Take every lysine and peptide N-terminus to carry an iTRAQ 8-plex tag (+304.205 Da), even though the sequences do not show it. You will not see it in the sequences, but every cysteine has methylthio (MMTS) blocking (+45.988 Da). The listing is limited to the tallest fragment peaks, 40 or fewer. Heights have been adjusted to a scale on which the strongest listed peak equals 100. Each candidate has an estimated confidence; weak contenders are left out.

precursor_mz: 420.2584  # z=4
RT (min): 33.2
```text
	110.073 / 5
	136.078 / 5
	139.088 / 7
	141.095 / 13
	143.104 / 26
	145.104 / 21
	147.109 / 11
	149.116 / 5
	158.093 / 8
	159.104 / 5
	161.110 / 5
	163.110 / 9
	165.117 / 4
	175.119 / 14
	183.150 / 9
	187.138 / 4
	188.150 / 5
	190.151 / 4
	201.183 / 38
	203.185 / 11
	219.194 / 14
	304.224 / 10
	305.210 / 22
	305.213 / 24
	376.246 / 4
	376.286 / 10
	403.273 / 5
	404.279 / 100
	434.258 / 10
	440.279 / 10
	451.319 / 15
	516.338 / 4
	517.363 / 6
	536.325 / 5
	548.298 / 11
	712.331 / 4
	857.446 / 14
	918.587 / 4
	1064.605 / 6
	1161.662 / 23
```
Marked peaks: 451.319 y1 | 1064.605 y6 | 1161.662 y7 | 404.279 b1 | 517.363 b2 | 376.286 a1 | 305.213 intact tag
Candidate: VIPLDRDNK, high
Elemental formula: C60[13C]14H128N20[15N]2O21
Calculated mass: 1677.0035 Da
Bonds covered: 4 of 8
Neutral mass: 1677.004 Da

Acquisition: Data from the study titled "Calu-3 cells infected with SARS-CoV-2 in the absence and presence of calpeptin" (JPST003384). The sample was taken from Homo sapiens. Sample conditions: strain: Calu-3; material: cells. The enzyme used for digestion was trypsin. The spectra were recorded on TripleTOF 5600.